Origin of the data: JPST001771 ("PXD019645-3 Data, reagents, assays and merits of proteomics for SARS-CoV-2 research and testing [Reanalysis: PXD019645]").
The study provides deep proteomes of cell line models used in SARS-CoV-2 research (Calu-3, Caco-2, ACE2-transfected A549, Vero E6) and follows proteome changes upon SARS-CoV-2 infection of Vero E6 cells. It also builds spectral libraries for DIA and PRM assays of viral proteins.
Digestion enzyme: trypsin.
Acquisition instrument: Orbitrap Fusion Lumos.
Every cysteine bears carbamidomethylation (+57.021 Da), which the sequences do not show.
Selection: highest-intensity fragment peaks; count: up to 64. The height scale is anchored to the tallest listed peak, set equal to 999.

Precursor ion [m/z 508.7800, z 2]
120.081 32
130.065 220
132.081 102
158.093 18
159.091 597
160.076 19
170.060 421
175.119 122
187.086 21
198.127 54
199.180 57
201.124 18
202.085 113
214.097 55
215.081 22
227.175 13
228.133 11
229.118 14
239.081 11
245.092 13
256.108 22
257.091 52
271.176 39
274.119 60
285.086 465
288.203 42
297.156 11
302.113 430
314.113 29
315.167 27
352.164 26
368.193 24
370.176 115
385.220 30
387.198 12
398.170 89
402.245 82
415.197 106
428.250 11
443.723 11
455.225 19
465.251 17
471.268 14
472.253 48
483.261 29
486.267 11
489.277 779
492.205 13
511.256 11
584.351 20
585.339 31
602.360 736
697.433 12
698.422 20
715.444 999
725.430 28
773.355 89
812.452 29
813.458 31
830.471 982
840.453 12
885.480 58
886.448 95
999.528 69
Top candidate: WDLISNLR - near certain
Modifications: none | Formula: C46H73N13O13 | Theoretical neutral mass: 1015.5451 Da | Explained intensity: 69% | Bonds covered: 7 of 7 | Measured neutral mass: 1015.545 Da
Assignments: y1 175.12, y2 288.20, y3 402.25, y4 489.28, y5 602.36, y6 715.44, y7 830.47, b2 302.11, b3 415.20, y1-NH3 158.09, y2-NH3 271.18, y3-NH3 385.22, y4-H2O 471.27, y4-NH3 472.25, y5-H2O 584.35, y5-NH3 585.34, y6-H2O 697.43, y6-NH3 698.42, a2 274.12, a3 387.20, internal-LI-CO 199.18, internal-IS 201.12, internal-LI 227.18, internal-NL 228.13, internal-DL 229.12, internal-ISN-H2O 297.16, internal-ISN 315.17, internal-LISN 428.25, immonium W 159.09